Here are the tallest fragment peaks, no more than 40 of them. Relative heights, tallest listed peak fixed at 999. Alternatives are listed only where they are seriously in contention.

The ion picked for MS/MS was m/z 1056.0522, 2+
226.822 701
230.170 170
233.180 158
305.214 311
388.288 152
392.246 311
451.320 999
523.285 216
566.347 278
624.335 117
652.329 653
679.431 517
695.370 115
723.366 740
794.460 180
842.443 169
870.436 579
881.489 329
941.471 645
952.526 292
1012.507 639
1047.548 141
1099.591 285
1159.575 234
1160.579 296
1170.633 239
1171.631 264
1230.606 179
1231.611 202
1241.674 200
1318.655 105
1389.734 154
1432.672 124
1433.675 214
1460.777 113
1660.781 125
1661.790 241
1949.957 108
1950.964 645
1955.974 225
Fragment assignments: y1 at 451.320, y2 at 566.347, y3 at 679.431, y4 at 794.460, y5 at 881.489, y6 at 952.526, y7 at 1099.591, y8 at 1170.633, y9 at 1241.674, b1 at 392.246, b2 at 523.285, b3 at 652.329, b4 at 723.366, b5 at 870.436, b6 at 941.471, b7 at 1012.507, b8 at 1159.575, b9 at 1230.606, b11 at 1432.672, b13 at 1660.781, a3 at 624.335, a4 at 695.370, a5 at 842.443, whole tag at 305.214, b8 iso1 at 1160.579, y8 iso1 at 1171.631, b9 iso1 at 1231.611, b11 iso1 at 1433.675, b13 iso1 at 1661.790
Top candidate: [TMTpro]-SMEAFAAFASDLDK[TMTpro] (secure, 99%)
Mods: a TMTpro tag on the N-terminus and a TMTpro tag on K14
Calculated mass: 2110.0902 Da
Explained intensity: 78%
Backbone bonds with an ion: 13 of 13
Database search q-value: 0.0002
Protein match: ATP synthase subunit alpha (atpA, Q6MGM5)
Position in protein: 393-406
Protein's organism: Bdellovibrio bacteriovorus
Measured neutral mass: 2110.090 Da
Order taken from the database: none

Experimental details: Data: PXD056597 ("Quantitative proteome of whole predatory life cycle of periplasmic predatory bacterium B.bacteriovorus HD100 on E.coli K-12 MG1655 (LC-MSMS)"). The sample derives from Bdellovibrio bacteriovorus HD100. Sample conditions: strain: HD100 and K-12 MG1655; material: cell pellet; genotype: wild type; medium: Ca/HEPES buffer. Digestion of the proteins employed trypsin. Note that the instrument was Orbitrap Fusion Lumos.